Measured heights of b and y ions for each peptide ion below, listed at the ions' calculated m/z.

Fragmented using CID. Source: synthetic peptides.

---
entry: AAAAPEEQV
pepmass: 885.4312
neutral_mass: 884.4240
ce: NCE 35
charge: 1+
mzs: [601.283, 768.352, 672.320, 640.294, 743.357, 511.251, 375.187]
intensities: [100, 47, 25, 19, 17, 4, 1]
ion: ["y5", "b8", "y6", "b7", "y7", "b6", "y3"]

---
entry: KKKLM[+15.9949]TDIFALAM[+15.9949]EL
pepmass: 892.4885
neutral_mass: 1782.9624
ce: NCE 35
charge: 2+
mzs: [826.941, 762.420, 828.441, 1305.760, 861.486, 1376.797, 1192.676, 974.570, 1121.639, 688.902, 408.180, 479.217, 810.407, 663.338, 923.491, 592.301, 653.384, 645.412, 746.459, 764.393, 1527.780, 596.842]
intensities: [100, 56, 46, 39, 29, 24, 22, 17, 17, 15, 12, 12, 12, 10, 10, 7, 7, 5, 5, 5, 5, 2]
ion: ["b14++", "b13++", "y14++", "b11", "b7", "b12", "b10", "b8", "b9", "b12++", "y3", "y4", "y7", "y6", "y8", "y5", "b11++", "b5", "b6", "y13++", "y13", "b10++"]

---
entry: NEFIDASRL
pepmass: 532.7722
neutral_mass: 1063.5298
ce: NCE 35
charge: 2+
mzs: [467.225, 821.452, 561.299, 391.161, 674.383, 504.245, 244.093, 375.235, 446.272, 690.309, 288.203, 475.751, 933.442, 619.272, 411.229, 777.341]
intensities: [100, 91, 72, 70, 59, 43, 38, 14, 14, 8, 7, 7, 7, 6, 4, 3]
ion: ["b8++", "y7", "y5", "b3", "y6", "b4", "b2", "y3", "y4", "b6", "y2", "y8++", "b8", "b5", "y7++", "b7"]

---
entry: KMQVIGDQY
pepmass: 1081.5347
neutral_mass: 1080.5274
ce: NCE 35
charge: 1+
mzs: [772.402, 600.354, 900.461, 487.270, 657.375, 595.272, 694.341, 822.399, 953.440, 388.201, 482.188]
intensities: [100, 38, 37, 16, 11, 9, 6, 5, 5, 3, 2]
ion: ["b7", "b5", "b8", "b4", "b6", "y5", "y6", "y7", "y8", "b3", "y4"]